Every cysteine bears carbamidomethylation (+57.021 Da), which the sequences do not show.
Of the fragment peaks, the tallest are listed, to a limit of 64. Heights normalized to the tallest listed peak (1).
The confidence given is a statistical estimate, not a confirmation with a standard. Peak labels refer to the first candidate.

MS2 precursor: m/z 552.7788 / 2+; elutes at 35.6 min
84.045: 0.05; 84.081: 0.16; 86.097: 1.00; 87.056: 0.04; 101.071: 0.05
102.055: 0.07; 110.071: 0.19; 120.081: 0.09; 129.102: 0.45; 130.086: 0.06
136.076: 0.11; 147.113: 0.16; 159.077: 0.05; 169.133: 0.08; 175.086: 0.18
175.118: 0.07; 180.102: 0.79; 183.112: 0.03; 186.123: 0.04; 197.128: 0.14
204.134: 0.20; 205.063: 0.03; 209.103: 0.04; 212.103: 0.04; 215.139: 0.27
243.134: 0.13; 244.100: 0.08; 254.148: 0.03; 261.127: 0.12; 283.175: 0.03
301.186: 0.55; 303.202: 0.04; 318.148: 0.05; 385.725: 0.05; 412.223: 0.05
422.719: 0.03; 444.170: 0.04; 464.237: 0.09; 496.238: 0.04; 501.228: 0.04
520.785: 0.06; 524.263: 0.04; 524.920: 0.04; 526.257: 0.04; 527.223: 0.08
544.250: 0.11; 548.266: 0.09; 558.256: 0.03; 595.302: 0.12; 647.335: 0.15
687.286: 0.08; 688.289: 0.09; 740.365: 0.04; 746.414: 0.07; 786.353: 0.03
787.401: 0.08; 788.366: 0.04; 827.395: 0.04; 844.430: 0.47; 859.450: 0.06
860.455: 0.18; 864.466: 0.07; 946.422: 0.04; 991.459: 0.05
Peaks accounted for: 84.045 (imm Q-17); 84.081 (imm K-17); 86.097 (imm L/I); 87.056 (imm N); 101.071 (imm Q); 120.081 (imm F); 129.102 (y1-18); 130.086 (y1-17); 147.113 (y1); 186.123 (y2-18); 197.128 (b2-64); 204.134 (y2); 254.148 (b3-64); 261.127 (b2); 283.175 (y3-18); 301.186 (y3); 318.148 (b3); 412.223 (y4-17); 422.719 (y8^2); 464.237 (y9-64^2); 496.238 (y9^2); 786.353 (b7-18); 787.401 (y7); 844.430 (y8); 991.459 (y9)
Putative peptide: IM(ox)GPNFQPGK - 0.99
PTMs: oxidation on M2
Molecular formula: C49H77N13O14S
Calculated monoisotopic mass: 1103.5434 Da
Precursor error: -0.3 ppm
Intensity explained: 52%
Bond coverage: 6 of 9

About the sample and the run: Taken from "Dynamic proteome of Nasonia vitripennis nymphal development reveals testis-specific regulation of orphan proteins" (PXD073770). The sample analysed here came from Nasonia vitripennis. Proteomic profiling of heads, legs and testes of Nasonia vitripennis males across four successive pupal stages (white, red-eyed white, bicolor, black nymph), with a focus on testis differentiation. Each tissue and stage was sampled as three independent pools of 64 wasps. Enzymatic digestion was performed using trypsin. The instrument was Q Exactive HF.